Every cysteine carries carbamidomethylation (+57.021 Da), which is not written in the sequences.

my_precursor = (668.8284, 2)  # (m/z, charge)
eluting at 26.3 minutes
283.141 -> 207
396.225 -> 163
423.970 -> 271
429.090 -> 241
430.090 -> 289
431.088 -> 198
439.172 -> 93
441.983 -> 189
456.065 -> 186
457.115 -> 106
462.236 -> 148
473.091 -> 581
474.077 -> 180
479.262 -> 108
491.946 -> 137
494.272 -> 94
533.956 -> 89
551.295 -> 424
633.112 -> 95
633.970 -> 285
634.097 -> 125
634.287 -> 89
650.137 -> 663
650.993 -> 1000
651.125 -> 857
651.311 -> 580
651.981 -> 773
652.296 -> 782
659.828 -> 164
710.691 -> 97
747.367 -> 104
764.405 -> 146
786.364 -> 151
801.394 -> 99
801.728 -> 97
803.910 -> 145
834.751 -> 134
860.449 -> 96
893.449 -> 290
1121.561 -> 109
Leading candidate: TNDIENVGFTAR
Estimated probability: 90%
Mods: none; Bonds covered: 5 of 11; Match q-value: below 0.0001; Taxon: Staphylococcus aureus; Precursor neutral mass: 1335.642 Da; Order not fixed by the main ion series: T1-N2, D3-I4, N6-V7, F9-R12
What each peak is: 551.295 (y5), 893.449 (y8), 659.828 (prec-H2O²⁺), 786.364 (b7), 764.405 (y7), 1121.561 (y10), 494.272 (y4)

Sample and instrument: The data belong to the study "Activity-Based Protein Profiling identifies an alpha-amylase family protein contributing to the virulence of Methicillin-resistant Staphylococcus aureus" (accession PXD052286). The sample originates from Staphylococcus aureus. Conditions of this sample: strain: USA300 JE2; material: cells; medium: tryptic soy agar with 100 mM MgCl2; time: 24 h growth; extract: streptavidin enrichment of probe-labelled proteins. Peptides were produced with trypsin as the protease. The mass spectrometer used was LTQ Orbitrap, with CID as the fragmentation method.